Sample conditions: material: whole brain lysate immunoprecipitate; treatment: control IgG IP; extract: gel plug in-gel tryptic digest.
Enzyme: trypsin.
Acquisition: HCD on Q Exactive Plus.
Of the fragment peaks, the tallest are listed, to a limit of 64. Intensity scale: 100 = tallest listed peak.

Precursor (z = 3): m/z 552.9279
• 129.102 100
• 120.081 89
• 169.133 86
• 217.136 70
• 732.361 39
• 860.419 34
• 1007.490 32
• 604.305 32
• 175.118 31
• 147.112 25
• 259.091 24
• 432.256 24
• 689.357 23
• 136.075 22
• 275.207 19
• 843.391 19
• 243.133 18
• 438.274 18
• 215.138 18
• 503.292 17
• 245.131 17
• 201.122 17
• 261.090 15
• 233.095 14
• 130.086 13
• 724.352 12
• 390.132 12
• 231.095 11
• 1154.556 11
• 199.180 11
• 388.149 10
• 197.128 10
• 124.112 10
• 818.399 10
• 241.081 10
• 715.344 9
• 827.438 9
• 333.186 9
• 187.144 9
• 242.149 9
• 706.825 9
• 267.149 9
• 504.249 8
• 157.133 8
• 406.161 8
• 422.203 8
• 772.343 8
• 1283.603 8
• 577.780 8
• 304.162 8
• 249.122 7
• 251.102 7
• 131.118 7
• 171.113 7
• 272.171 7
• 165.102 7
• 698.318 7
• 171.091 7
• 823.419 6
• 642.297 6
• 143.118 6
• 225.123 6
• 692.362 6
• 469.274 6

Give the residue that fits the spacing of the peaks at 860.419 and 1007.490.
Taking the difference yields 147.071, in agreement with phenylalanine (F), residue mass 147.068.

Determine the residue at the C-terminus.
It is arginine (R).

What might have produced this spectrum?
IMEEFFQQGDKER (confidence 0.99)

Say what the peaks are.
120.081 -> imm. F, 175.118 -> y1, 217.136 -> a2, 231.095 -> int(EE-CO), 233.095 -> int(ME-CO), 241.081 -> int(EE-H2O), 245.131 -> b2, 259.091 -> int(EE), 261.090 -> int(ME), 304.162 -> y2, 388.149 -> int(EEF-H2O), 390.132 -> int(MEE), 406.161 -> int(EEF), 422.203 -> y7-NH3 2+, 432.256 -> y3, 504.249 -> y8 2+, 577.780 -> y9 2+, 604.305 -> y5, 642.297 -> y10 2+, 698.318 -> y11-NH3 2+, 706.825 -> y11 2+, 715.344 -> y6-NH3, 732.361 -> y6, 772.343 -> y12 2+, 843.391 -> y7-NH3, 860.419 -> y7, 1007.490 -> y8, 1154.556 -> y9, 1283.603 -> y10

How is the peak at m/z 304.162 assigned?
m/z 304.162 represents y2, namely the last 2 residues (ER), charge 1+.